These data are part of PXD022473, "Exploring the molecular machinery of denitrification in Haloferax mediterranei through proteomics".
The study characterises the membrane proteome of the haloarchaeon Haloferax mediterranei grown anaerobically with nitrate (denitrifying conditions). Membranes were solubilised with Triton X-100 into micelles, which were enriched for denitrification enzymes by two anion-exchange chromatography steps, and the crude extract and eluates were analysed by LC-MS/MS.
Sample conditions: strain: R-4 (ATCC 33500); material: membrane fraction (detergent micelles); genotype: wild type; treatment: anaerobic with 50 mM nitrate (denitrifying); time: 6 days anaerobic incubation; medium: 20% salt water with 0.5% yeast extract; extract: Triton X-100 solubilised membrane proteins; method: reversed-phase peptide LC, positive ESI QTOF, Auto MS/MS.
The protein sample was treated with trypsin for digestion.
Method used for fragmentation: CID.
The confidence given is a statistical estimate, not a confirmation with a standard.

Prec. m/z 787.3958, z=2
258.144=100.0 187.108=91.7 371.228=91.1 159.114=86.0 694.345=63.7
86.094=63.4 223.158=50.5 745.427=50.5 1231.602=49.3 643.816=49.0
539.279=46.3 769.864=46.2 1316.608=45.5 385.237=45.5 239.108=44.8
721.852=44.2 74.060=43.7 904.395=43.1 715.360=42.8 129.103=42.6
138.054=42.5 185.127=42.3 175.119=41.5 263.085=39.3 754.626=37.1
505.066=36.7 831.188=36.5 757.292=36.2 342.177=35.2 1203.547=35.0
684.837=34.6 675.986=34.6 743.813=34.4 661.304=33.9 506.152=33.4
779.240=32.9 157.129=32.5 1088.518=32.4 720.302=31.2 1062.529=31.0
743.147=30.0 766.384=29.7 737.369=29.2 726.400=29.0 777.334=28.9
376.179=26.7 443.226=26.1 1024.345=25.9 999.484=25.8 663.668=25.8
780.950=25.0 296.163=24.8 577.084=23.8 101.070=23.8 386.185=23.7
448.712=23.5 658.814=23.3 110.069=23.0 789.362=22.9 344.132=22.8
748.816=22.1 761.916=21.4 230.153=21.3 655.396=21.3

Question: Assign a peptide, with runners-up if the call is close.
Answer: SVALDALDQLGDDNK
Confidence: 99%

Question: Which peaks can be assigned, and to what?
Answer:
86.094  immonium L/I
101.070  immonium Q
129.103  y1-H2O
159.114  a2
187.108  b2
230.153  a3
258.144  b3
371.228  b4
376.179  y3
386.185  y7-H2O^2
539.279  b6-H2O
658.814  y12^2
661.304  y6
694.345  y13^2
789.362  y7
904.395  y8
999.484  y9-H2O
1088.518  y10
1203.547  y11
1316.608  y12

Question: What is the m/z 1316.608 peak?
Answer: m/z 1316.608 is assigned as y12, that is, the last 12 residues (LDALDQLGDDNK), charge 1+.

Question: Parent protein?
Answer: Magnesium chelatase (HFX_1268, I3R421), residues 407 to 421.

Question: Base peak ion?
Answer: The annotation at m/z 258.144 is b3, which stands for the first 3 residues (SVA), charge 1+.